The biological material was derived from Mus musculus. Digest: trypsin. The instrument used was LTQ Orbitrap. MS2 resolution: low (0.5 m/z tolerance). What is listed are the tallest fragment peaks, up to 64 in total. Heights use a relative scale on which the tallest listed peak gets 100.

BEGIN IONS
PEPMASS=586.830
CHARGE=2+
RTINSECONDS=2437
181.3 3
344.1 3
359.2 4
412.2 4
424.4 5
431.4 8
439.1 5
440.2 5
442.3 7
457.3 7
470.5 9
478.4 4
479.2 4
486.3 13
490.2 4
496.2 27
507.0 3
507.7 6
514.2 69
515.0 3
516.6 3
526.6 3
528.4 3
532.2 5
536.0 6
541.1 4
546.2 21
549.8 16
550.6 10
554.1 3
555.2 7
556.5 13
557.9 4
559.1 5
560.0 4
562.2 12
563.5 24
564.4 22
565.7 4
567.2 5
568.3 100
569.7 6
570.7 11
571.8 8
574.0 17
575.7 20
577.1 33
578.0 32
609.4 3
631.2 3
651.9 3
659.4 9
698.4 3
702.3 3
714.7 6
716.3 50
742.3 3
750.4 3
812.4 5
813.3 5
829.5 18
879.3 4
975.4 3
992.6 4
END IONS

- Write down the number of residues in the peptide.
  A total of 11 residues.

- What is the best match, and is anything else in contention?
    TGGQLGLDHLR[+6.0201]: 0.99

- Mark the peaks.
  514.2	b_6
716.3	y_6
496.2	b_6-H2O
546.2	y_4
829.5	y_7
486.3	a_6
659.4	y_5
470.5	y_8-H2O++
431.4	y_3
457.3	b_5
812.4	y_7-NH3
439.1	b_5-H2O
879.3	b_9
992.6	b_10
975.4	b_10-NH3
344.1	b_4
742.3	b_8
609.4	b_7-H2O
698.4	y_6-H2O
515.0	b_6 isotope

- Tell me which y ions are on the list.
  y3, y4, y5, y6 and y7.

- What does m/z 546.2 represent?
  The ion observed at m/z 546.2 is y_4. It represents the last 4 residues (DHLR), charge 1+.

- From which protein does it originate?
  Rab3 GTPase-activating protein catalytic subunit (Rab3gap1, Q80UJ7), residues 552 to 562.

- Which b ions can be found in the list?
  b4, b5, b6, b8, b9 and b10.